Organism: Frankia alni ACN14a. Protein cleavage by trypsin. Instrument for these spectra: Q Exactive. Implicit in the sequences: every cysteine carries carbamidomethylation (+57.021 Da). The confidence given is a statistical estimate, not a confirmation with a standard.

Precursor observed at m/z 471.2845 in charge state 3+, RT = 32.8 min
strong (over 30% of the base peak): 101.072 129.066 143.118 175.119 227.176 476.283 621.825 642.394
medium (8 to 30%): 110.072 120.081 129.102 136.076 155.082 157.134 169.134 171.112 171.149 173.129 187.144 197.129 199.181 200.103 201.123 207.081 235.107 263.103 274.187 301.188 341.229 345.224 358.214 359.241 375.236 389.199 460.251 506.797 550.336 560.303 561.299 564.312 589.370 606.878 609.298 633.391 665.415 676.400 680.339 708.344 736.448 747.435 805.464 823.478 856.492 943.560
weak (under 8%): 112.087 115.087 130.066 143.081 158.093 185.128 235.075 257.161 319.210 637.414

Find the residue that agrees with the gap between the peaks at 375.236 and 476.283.
Gap of 101.047 observed, consistent with residue mass 101.048 for threonine (T).

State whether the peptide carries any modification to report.
No, none.

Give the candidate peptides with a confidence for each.
GAALRPVASITTVR
ID confidence: high, 99%

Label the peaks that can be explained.
  175.119 y1
  274.187 y2
  375.236 y3
  476.283 y4
  589.370 y5
  676.400 y6
  747.435 y7
  943.560 y9
  550.336 y10++
  606.878 y11++
  642.394 y12++
  129.066 b2
  200.103 b3
  665.415 b7
  736.448 b8
  823.478 b9
  158.093 y1-NH3
  257.161 y2-NH3
  358.214 y3-NH3
  633.391 y12-H2O++
  805.464 b9-H2O
  101.072 a2
  637.414 a7
  115.087 int. AA-CO
  143.081 int. AA
  143.118 int. VA-CO
  157.134 int. AL-CO
  169.134 int. PV-CO
  171.112 int. VA
  173.129 int. SI-CO
  185.128 int. AL
  197.129 int. PV
  201.123 int. SI
  341.229 int. ALR
  112.087 imm. R-NH3

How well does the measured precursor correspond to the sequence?
Calc. m/z 471.2842, error +0.7 ppm.

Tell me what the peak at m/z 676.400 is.
The m/z 676.400 peak is y6, meaning the last 6 residues (SITTVR), charge 1+.

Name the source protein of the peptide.
CHAD domain-containing protein (FRAAL2447, Q0RN00), residues 105 to 118.

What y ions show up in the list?
y1, y2, y3, y4, y5, y6, y7, y9, y10, y11 and y12.